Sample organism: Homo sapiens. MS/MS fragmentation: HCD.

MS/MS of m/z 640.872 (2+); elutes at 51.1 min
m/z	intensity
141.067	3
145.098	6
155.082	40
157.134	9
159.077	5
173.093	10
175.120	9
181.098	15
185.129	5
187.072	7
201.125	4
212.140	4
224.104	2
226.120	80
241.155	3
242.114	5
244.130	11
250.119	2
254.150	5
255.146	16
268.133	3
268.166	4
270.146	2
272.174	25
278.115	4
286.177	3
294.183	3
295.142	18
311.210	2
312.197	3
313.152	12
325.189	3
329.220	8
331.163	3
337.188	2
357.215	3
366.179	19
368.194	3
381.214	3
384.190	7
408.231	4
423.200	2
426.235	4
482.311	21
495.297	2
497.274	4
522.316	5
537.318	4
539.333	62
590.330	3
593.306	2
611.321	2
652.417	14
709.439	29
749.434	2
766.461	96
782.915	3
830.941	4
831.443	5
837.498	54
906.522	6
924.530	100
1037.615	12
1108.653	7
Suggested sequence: ATALSAGGLGPLPR
Confidence: 99%
Other possibilities: none close
Formula: C56H97N17O17 | Share of listed intensity explained: 80% | Cleavages seen: 11 of 13 | From protein: Transforming growth factor beta activator LRRC32 (LRRC32, Q14392) | Order not shown by the fragments: A1-T2, P11-L12
Annotation:
- int SA-18, 141.067
- a2, 145.098
- b2-18, 155.082
- int AL-28, 157.134
- int SA, 159.077
- b2, 173.093
- y1, 175.120
- int AL, 185.129
- int LS, 201.125
- b3-18, 226.120
- b3, 244.130
- y2-17, 255.146
- int LGP, 268.166
- y2, 272.174
- int TAL, 286.177
- int GLGP, 325.189
- a4, 329.220
- b4, 357.215
- b5-18, 426.235
- y4, 482.311
- b6-18, 497.274
- y5, 539.333
- b8-18, 611.321
- y6, 652.417
- y7, 709.439
- y8-17, 749.434
- y8, 766.461
- y9, 837.498
- y10-18, 906.522
- y10, 924.530
- y11, 1037.615
- y12, 1108.653